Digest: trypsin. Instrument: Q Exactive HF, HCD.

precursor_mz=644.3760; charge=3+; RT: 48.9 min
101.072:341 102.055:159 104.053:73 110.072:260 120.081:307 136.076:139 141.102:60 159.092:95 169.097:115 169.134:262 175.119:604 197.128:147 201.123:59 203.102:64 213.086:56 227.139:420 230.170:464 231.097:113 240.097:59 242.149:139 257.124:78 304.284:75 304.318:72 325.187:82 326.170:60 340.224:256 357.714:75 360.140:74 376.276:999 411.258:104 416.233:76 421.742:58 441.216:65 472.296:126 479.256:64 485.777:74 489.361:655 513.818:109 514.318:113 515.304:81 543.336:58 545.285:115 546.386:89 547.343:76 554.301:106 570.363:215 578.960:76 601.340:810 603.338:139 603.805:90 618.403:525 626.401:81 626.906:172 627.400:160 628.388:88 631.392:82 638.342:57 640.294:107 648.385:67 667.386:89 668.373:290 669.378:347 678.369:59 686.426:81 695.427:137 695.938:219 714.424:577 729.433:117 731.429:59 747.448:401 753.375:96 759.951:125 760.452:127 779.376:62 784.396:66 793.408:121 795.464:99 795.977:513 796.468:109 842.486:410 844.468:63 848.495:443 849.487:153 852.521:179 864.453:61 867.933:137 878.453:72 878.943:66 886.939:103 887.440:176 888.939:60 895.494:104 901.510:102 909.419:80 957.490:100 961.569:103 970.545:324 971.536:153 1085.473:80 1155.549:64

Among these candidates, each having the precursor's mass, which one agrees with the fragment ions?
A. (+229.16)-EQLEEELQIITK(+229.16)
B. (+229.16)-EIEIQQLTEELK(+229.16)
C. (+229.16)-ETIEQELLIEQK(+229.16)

B
b and y ion matches: 1 for A, 11 for B and 1 for C.

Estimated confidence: 0.99
Ion assignments:
101.072,Q immonium
102.055,E immonium
230.170,whole tag
360.140,internal TEE
376.276,y1
416.233,y5-NH3^2+
472.296,b2
489.361,y2
601.340,b3
618.403,y3
686.426,a4
714.424,b4
729.433,y4-H2O
747.448,y4
842.486,b5
848.495,y5
961.569,y6
970.545,b6